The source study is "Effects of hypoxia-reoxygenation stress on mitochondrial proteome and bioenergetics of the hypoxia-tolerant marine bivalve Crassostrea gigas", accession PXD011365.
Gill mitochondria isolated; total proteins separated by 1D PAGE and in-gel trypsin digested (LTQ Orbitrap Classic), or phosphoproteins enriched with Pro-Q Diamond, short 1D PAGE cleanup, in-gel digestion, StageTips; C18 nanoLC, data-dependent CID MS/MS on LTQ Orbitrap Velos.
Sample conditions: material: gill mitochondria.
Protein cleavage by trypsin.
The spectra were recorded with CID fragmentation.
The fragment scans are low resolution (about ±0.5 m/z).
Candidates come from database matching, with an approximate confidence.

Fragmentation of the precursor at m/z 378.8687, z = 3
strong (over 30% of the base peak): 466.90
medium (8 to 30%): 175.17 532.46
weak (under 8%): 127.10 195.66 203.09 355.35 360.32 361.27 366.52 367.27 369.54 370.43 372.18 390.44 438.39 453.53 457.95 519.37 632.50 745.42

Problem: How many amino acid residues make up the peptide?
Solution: 10 residues.

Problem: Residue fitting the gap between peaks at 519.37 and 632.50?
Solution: Gap 113.13: leucine or isoleucine (L/I), residue mass 113.08.

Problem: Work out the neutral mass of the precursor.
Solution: 1133.584 Da, from (m/z − 1.00728) × 3.

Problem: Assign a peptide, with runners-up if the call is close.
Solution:
#1 AMGDKIESKR (confident)

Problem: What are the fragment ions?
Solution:
  466.90 y8 2+
  532.46 y9 2+
  175.17 y1
  355.35 y9 3+
  457.95 y8-H2O 2+
  195.66 y3 2+
  203.09 b2
  745.42 b7
  519.37 y4
  632.50 y5

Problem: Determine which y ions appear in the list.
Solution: y1, y3, y4, y5, y8 and y9.

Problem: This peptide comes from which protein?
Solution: Propionyl-CoA carboxylase alpha chain, mitochondrial (A0A8W8IXM5), residues 166 to 175; it is shared, with other genes numbering 1.

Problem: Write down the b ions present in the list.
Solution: b2 and b7.

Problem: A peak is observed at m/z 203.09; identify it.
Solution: m/z: 203.09 | Ion: b2 | Description: the first 2 residues (AM), charge 1+